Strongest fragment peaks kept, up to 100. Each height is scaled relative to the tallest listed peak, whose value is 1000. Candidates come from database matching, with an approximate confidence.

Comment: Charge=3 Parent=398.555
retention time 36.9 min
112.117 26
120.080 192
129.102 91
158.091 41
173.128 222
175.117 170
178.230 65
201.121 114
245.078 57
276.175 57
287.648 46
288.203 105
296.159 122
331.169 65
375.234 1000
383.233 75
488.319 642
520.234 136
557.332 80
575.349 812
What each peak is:
* 175.117 = y1
* 288.203 = y2
* 375.234 = y3
* 488.319 = y4
* 575.349 = y5
* 276.175 = b2
* 520.234 = b4
* 158.091 = y1-17
* 557.332 = y5-18
* 173.128 = internal-SL-28
* 201.121 = internal-SL
* 245.078 = internal-DE
* 120.080 = imm. F
Proposed peptide: FKDEVSLSLR
Est. probability: 0.99
Calculated monoisotopic mass: 1192.6452 Da
Cleavages seen: 7 of 9
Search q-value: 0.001
Protein match: La protein homolog (La, P40796)
Position in protein: 328-337
Taxon: Drosophila melanogaster
Stretches of unproven order: F1-K2, D3-E4

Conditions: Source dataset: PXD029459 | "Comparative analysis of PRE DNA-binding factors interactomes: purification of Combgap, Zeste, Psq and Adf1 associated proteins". Sampled organism(s): Drosophila melanogaster. Experimental condition: strain: S2 cells; material: nuclear extract; extract: immunoprecipitation eluate. Digestion of the proteins employed trypsin. MS used: Orbitrap Fusion Lumos.